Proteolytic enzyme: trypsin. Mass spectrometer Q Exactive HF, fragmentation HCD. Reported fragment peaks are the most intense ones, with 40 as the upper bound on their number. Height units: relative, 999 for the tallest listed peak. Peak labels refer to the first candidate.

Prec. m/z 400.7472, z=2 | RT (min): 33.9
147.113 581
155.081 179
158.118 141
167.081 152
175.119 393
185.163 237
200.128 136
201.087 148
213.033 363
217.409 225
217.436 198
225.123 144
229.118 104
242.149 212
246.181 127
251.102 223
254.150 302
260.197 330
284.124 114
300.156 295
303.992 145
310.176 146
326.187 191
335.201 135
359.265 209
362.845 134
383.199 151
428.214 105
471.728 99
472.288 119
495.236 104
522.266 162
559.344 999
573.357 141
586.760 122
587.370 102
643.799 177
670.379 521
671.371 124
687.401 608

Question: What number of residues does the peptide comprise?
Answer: The peptide is 7 residues long.

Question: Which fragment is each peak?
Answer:
147.113: y1
260.197: y2
359.265: y3
559.344: y5
687.401: y6
242.149: b2
670.379: y6-NH3
335.201: y6-H2O(2+)
225.123: b2-NH3
201.087: internal AE
229.118: internal EV
300.156: internal AEV
428.214: internal QAEV

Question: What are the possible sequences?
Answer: IQAEVLK [fairly high, 95%]

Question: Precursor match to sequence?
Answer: Referenced to the computed m/z of 400.7475, the error is -0.6 ppm.